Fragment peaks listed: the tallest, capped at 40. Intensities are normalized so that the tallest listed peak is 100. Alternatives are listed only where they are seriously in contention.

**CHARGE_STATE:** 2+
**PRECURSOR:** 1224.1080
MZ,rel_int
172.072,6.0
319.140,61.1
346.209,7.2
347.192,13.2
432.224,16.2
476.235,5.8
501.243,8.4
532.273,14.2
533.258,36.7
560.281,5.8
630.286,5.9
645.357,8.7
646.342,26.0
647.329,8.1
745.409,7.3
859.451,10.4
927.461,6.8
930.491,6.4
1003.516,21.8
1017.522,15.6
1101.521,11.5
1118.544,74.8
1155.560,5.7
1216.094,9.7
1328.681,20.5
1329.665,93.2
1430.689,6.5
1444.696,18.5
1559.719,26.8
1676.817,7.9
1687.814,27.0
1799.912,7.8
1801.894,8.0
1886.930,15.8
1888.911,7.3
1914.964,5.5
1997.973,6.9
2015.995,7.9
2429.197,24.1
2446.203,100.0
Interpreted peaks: 172.072 b2, 319.140 b3, 347.192 y3, 432.224 b4, 476.235 y4, 533.258 y5, 560.281 b5, 630.286 b6-NH3, 646.342 y6, 745.409 y7, 859.451 y8, 930.491 y9, 1003.516 b9, 1017.522 y10, 1101.521 b10-NH3, 1118.544 b10, 1329.665 y13, 1430.689 b13, 1444.696 y14, 1559.719 y15, 1687.814 y16, 1914.964 b18, 1997.973 y19-H2O, 2015.995 y19
Likeliest peptide: NGFIQSLKDDPSQSANVLGEAQ[Deamidated]K, fairly confident, 95%
Modified residues: deamidation on Q22
Chemical formula: C104H167N29O39
Monoisotopic mass: 2446.1976 Da
Precursor error: +1.6 ppm
Intensity explained: 67%
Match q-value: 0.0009
Protein match: Immunoglobulin G-binding protein A (spa, P38507)
Position in protein: 62-84

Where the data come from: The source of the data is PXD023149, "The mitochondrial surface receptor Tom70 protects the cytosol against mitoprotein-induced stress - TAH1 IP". Species sampled: Saccharomyces cerevisiae. Conditions of this sample: material: cell lysate; extract: GFP-Trap immunoprecipitate. enzyme=trypsin. Analysis was carried out on Q Exactive HF. Processing: isotope clusters collapsed and converted to charge 1; other peaks left as measured.